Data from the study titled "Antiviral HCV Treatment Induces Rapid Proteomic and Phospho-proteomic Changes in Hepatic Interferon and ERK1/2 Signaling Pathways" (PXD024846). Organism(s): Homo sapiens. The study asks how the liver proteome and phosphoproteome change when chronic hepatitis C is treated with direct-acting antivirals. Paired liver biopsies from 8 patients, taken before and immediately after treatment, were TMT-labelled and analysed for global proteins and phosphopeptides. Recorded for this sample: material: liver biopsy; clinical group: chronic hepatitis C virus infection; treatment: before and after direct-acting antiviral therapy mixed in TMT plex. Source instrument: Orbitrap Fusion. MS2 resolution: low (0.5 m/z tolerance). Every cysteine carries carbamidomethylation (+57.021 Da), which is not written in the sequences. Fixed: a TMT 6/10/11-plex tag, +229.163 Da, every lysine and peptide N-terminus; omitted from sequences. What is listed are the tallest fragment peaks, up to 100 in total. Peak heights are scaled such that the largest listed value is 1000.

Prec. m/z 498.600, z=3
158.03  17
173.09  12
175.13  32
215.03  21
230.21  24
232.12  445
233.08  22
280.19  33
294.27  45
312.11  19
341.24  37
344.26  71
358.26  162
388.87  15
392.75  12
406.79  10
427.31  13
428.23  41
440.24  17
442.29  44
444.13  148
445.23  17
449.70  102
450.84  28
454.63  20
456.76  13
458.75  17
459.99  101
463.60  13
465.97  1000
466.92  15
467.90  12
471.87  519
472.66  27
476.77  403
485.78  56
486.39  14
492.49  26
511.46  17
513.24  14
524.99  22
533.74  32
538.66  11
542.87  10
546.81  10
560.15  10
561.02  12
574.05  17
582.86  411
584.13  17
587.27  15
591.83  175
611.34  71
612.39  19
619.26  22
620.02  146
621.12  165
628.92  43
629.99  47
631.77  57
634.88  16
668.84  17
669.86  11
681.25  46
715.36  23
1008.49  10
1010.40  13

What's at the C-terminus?
The residue is arginine (R).

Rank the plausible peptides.
KQPAS[Phospho]PDGR
Probability correct: 0.99

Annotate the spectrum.
175.13 (y(1) +R), 232.12 (y(2) +G), 444.13 (y(4) +PD), 294.27 (b(1) 2+ +K), 715.36 (b(2) +Q), 358.26 (b(2) 2+), 442.29 (b(4) 2+ +PA), 631.77 (b(7) 2+ +S[Phospho]PD), 215.03 (y(2)-NH3), 681.25 (y(7)-H3PO4), 341.24 (y(7)-H3PO4 2+), 476.77 (b(5)-H3PO4 2+), 582.86 (b(7)-H3PO4 2+), 465.97 (prec-H3PO4 3+), 445.23 (y(4) isotope)

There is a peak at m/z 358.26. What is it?
Ion b(2) 2+ is the peak at m/z 358.26: the first 2 residues (KQ), charge 2+.

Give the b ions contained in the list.
b1, b2, b4 and b7.

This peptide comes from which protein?
Arginine-glutamic acid dipeptide repeats protein (RERE, Q9P2R6), residues 590 to 598.

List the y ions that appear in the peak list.
y1, y2 and y4.